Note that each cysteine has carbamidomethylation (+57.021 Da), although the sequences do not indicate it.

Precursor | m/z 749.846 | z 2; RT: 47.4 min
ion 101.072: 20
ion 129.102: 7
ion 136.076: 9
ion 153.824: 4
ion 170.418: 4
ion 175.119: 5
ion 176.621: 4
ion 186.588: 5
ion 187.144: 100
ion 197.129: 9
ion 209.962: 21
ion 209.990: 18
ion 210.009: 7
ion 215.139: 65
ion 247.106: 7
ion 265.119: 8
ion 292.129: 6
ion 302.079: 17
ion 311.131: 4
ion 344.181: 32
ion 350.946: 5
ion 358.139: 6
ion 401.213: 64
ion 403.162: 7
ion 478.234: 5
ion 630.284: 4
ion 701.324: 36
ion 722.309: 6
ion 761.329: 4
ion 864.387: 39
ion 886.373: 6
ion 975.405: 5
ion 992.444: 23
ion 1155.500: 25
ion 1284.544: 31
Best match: TIEYQYANDPER (0.99)
Modifications: none
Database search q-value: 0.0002
Precursor neutral mass: 1497.677 Da
Fragment ions: Imm-Q 101.072; Imm-Y 136.076; y1 175.119; a2 187.144; b2-H2O 197.129; b2 215.139; internal YQ 292.129; b3 344.181; y3 401.213; y5 630.284; y6 701.324; y7 864.387; y8-NH3 975.405; y8 992.444; y9 1155.500; y10 1284.544

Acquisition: Biological source: Arabidopsis thaliana. Recorded for this sample: strain: Columbia-0; genotype: wild type. Proteolytic enzyme: trypsin. Run on Q Exactive HF, fragmented with HCD.